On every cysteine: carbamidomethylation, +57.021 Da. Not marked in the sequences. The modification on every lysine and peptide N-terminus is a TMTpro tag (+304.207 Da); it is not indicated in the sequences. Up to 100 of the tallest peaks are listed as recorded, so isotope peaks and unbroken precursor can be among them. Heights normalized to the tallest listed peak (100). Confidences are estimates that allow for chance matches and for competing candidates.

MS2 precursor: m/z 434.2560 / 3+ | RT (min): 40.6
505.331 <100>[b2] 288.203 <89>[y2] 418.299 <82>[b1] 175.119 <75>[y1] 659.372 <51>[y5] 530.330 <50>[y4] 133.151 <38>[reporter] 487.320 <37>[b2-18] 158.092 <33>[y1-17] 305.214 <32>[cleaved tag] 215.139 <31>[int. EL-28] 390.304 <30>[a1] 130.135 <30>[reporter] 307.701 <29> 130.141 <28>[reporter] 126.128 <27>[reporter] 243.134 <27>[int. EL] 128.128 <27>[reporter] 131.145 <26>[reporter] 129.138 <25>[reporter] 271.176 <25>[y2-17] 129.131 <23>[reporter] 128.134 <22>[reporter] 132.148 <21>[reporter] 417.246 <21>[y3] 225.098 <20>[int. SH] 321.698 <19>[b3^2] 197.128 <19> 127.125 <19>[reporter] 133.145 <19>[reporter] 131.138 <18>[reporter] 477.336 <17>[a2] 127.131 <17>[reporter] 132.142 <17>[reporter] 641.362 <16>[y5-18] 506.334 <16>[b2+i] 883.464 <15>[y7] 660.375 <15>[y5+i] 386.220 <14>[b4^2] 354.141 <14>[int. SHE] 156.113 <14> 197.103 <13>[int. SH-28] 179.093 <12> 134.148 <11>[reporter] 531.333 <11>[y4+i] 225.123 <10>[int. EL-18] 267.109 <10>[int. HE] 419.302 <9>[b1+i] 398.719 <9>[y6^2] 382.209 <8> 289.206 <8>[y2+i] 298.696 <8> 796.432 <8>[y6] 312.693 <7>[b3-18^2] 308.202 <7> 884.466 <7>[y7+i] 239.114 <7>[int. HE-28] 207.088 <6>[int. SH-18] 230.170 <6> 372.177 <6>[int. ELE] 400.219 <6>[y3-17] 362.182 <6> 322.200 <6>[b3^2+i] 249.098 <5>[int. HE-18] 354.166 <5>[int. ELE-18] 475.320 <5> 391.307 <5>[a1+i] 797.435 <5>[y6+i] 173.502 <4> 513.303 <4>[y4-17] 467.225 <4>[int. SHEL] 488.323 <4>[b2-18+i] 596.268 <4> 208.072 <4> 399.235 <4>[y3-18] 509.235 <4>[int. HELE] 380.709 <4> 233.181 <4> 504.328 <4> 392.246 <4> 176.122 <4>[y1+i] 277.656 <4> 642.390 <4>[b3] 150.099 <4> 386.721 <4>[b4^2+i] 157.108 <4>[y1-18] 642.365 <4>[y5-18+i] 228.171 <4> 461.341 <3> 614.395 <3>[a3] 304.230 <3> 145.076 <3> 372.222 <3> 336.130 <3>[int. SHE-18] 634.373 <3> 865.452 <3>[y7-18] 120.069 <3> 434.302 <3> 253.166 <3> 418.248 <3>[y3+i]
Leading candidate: LSHELELR [almost certain, 99%]
PTMs: only the fixed ones
Error: -0.7 ppm
Intensity explained: 88%
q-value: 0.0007
Protein match: Spectrin beta chain, non-erythrocytic 2 (Sptbn2, Q9QWN8)
Protein positions: 1573-1580
Organism: Rattus norvegicus
Neutral mass: 1299.746 Da
Residues the ladder does not order: none

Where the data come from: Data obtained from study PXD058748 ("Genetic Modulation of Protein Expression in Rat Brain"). The sample was obtained from Rattus norvegicus. Sample conditions: material: whole brain. Protein digestion was performed with trypsin. MS/MS on Orbitrap Fusion, fragmentation by HCD.